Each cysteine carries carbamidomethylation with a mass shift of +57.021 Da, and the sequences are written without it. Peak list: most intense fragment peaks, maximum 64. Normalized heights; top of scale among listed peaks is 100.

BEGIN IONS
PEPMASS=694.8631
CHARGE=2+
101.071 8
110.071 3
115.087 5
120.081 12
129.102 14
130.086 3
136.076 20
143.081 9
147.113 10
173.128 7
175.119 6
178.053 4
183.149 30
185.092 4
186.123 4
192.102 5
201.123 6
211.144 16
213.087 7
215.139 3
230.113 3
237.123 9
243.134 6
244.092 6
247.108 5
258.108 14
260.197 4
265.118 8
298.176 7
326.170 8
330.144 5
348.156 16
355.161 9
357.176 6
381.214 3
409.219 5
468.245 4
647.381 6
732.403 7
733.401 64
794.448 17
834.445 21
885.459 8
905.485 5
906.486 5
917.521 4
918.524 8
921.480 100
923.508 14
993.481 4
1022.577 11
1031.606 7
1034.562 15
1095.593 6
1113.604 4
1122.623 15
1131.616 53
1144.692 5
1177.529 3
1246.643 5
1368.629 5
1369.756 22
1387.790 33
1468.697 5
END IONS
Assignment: AADPISTPNISFR
Confidence: 0.99
Modified residues: none; Elemental formula: C61H97N17O20; Monoisotopic mass: 1387.7096 Da; Share of listed intensity explained: 56%; Cleavages seen: 8 of 12; Observed mass: 1387.712 Da; Order taken from the database: P8-I10, S11-F12
Assignments: y1+ (175.119), y3+ (409.219), y6+ (733.401), y7+ (834.445), y8+ (921.480), y9+ (1034.562), y10+ (1131.616), y11+ (1246.643), b2+ (143.081), b3+ (258.108), b4+ (355.161), b5+ (468.245), y10-H2O+ (1113.604), a2+ (115.087), a3+ (230.113), int(IS-CO) (173.128), int(PI-CO) (183.149), int(DP-CO) (185.092), int(IS) (201.123), int(PI) (211.144), int(DP) (213.087), int(PIS) (298.176), int(DPI) (326.170), immonium F (120.081)

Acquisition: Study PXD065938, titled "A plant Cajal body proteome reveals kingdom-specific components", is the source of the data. The sample under study is from Nicotiana benthamiana. The protease here was trypsin. Fragment peaks have been charge-reduced to 1+ wherever their charge could be determined.